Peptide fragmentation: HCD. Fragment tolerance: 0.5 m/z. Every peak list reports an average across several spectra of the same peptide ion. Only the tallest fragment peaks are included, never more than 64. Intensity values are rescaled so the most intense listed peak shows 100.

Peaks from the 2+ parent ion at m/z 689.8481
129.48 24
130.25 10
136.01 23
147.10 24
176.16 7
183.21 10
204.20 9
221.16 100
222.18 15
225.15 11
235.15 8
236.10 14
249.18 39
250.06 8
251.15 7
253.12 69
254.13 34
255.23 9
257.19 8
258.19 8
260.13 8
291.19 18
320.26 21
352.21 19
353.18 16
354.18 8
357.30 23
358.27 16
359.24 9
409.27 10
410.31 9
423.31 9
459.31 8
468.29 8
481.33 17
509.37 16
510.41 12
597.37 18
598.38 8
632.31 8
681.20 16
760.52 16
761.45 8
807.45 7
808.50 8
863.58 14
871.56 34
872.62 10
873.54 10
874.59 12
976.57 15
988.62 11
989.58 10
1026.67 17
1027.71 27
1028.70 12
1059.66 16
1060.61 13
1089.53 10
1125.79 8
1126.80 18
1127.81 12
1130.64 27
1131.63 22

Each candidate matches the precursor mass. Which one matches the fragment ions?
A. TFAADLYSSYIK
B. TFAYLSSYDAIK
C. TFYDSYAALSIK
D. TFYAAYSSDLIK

Pick A, TFAADLYSSYIK.

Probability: 99%
Ions assigned: 136.01: imm. Y | 147.10: y1 | 221.16: a2 | 249.18: b2 | 260.13: y2 | 320.26: b3 | 423.31: y3 | 597.37: y5 | 598.38: y5 isotope | 681.20: p-H2O^2 | 760.52: y6 | 761.45: y6 isotope | 873.54: y7 | 988.62: y8 | 1059.66: y9 | 1060.61: y9 isotope | 1130.64: y10 | 1131.63: y10 isotope